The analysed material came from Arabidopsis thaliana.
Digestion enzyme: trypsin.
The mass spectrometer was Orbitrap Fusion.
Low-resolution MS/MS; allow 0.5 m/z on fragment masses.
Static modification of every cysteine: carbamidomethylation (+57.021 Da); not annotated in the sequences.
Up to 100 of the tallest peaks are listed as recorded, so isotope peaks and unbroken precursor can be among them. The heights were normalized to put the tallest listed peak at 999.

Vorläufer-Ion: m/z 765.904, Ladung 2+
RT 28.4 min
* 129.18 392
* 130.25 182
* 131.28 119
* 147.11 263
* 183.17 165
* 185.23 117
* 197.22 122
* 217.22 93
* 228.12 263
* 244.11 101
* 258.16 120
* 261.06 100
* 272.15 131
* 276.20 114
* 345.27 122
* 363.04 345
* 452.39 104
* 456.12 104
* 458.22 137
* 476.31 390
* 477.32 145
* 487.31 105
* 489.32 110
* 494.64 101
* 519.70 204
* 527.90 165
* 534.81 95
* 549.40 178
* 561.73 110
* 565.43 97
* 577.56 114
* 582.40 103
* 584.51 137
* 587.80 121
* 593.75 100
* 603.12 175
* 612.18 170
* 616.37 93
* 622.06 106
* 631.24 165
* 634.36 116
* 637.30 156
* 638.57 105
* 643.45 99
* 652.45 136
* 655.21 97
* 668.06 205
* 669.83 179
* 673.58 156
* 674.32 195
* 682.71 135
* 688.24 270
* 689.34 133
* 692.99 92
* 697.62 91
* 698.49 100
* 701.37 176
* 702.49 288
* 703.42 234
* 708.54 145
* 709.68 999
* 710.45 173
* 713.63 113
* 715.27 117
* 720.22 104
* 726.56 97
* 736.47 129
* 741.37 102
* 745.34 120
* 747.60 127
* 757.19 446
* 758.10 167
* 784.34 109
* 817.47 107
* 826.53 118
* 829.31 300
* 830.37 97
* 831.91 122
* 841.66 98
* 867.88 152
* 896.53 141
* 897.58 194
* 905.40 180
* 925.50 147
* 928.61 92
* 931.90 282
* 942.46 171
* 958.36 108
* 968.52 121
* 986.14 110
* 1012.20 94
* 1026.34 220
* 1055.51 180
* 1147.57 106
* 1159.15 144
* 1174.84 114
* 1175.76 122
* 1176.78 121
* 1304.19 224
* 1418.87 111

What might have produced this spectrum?
LNEDKNDLILSEK
Chance of being right: 99%

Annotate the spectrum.
129.18 y1-H2O, 147.11 y1, 228.12 b2, 258.16 y2-H2O, 276.20 y2, 363.04 y3, 458.22 y4-H2O, 476.31 y4, 477.32 y4 M+1, 587.80 y10++, 652.45 y11++, 702.49 y6, 709.68 y12++, 757.19 parent-H2O++, 817.47 y7, 829.31 b7, 830.37 b7 M+1, 942.46 b8, 1055.51 b9

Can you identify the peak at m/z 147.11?
The peak at m/z 147.11 comes from y1, that is, the last residue (K), charge 1+.

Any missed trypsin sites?
Missed cleavages: 1; C-terminal to K5.

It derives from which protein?
Protein PIGMENT DEFECTIVE 338, chloroplastic (PDE338, Q9M9H4), residues 339 to 351; it is shared, with other genes numbering 2.

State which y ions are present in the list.
y1, y2, y3, y4, y6, y7, y10, y11 and y12.